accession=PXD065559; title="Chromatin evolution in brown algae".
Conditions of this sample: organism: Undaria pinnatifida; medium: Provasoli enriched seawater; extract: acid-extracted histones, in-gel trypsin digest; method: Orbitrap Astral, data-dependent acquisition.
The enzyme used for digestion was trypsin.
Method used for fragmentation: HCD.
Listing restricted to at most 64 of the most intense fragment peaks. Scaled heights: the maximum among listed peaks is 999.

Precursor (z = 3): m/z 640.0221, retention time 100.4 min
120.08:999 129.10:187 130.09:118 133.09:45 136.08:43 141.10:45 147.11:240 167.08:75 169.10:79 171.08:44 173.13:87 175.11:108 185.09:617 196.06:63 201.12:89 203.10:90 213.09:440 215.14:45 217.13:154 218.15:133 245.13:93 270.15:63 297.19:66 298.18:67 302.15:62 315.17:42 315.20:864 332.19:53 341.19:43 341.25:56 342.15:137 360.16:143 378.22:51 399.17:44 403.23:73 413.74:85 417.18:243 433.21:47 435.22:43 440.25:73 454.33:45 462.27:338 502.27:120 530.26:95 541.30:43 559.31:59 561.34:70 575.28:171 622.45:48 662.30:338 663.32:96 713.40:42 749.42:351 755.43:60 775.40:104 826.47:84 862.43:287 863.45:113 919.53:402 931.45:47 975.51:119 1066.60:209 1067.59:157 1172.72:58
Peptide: TTLTAAITAVLSLSGDANAK
Confidence in the match: 99%
Chemical formula: C82H144N22O30; Precursor error: +1.4 ppm; Share of listed intensity explained: 29%
Peak labels:
m/z 185.09: b2-H2O
m/z 862.43: y9
m/z 147.11: y1
m/z 129.10: y1-H2O
m/z 575.28: y6
m/z 218.15: y2
m/z 975.51: y10
m/z 130.09: y1-NH3
m/z 175.11: a2
m/z 775.40: y8
m/z 203.10: b2
m/z 201.12: y2-NH3
m/z 826.47: b9-H2O
m/z 403.23: y4
m/z 298.18: b3-H2O
m/z 755.43: b8-H2O
m/z 559.31: b6
m/z 332.19: y3
m/z 541.30: b6-H2O
m/z 315.17: y3-NH3